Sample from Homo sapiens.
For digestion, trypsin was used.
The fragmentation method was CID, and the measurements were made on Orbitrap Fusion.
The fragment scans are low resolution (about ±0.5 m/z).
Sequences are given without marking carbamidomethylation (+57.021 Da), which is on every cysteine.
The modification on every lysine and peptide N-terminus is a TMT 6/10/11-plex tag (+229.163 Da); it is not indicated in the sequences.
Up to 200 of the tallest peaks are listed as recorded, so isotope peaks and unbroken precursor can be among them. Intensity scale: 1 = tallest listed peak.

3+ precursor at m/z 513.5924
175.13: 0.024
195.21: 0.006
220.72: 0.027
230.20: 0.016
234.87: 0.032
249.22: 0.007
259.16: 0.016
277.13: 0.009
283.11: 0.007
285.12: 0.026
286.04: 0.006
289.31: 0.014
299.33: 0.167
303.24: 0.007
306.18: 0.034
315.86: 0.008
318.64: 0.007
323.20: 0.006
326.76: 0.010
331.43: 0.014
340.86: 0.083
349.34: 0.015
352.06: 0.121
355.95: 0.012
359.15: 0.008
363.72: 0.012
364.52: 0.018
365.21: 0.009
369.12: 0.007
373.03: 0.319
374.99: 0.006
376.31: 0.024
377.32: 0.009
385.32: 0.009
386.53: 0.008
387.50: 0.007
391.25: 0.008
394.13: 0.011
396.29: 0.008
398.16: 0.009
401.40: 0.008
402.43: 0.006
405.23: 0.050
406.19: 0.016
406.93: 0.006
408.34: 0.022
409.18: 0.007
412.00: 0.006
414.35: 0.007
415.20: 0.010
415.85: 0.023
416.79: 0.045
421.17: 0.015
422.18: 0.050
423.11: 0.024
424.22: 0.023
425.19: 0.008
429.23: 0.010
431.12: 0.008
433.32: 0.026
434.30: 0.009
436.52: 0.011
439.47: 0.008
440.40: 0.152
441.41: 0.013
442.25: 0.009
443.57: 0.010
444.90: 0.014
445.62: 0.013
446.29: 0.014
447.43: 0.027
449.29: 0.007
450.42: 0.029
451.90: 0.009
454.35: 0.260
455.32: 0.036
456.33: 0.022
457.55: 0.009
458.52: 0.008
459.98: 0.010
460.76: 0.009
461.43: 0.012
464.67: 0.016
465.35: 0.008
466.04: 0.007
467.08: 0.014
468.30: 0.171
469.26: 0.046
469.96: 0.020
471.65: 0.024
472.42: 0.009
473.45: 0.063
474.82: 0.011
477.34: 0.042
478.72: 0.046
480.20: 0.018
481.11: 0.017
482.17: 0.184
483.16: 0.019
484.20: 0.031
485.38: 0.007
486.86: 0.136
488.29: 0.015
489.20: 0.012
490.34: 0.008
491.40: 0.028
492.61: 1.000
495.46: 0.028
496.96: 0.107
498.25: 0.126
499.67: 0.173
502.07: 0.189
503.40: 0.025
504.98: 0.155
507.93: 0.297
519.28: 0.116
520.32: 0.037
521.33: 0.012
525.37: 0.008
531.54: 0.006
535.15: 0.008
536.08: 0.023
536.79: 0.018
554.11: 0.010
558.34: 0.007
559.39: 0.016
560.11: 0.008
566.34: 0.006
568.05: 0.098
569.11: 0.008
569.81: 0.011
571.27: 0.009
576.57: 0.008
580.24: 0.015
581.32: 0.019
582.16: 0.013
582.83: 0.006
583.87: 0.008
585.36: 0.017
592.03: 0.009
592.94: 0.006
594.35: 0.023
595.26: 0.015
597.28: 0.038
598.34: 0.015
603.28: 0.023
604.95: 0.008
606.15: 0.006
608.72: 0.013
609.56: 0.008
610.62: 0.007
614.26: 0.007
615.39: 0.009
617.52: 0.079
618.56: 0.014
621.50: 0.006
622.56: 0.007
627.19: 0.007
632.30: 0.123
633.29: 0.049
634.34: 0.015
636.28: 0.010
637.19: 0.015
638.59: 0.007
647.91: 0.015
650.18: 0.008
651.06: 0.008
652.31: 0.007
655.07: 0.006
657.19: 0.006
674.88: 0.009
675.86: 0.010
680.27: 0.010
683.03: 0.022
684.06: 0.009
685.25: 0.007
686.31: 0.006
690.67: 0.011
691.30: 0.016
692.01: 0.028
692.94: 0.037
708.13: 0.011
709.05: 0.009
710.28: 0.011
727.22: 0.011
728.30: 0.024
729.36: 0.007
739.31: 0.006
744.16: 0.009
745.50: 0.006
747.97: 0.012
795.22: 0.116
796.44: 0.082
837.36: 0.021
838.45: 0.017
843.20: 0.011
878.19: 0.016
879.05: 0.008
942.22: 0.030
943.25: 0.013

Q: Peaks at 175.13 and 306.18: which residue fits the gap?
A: For a gap of 131.05, the match is methionine (M), with residue mass 131.04.

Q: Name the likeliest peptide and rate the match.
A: THEM(+15.99)YLNVMR (99%)

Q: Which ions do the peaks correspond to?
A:
ion	m/z
b4^2	373.03
precursor-18^3	507.93
b5^2	454.35
b2	468.30
b3^2	299.33
y5	632.30
y4	519.28
b7^2	568.05
y3	405.23
y5 13C	633.29
b2 13C	469.26
b3	597.28
y4 13C	520.32
y2	306.18
y7^2	471.65
y1	175.13
b9^2	683.03
y3 13C	406.19
b3 13C	598.34

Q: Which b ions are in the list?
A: b2, b3, b4, b5, b7 and b9.

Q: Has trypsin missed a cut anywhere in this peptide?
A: There are none.

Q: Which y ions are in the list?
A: y1, y2, y3, y4, y5 and y7.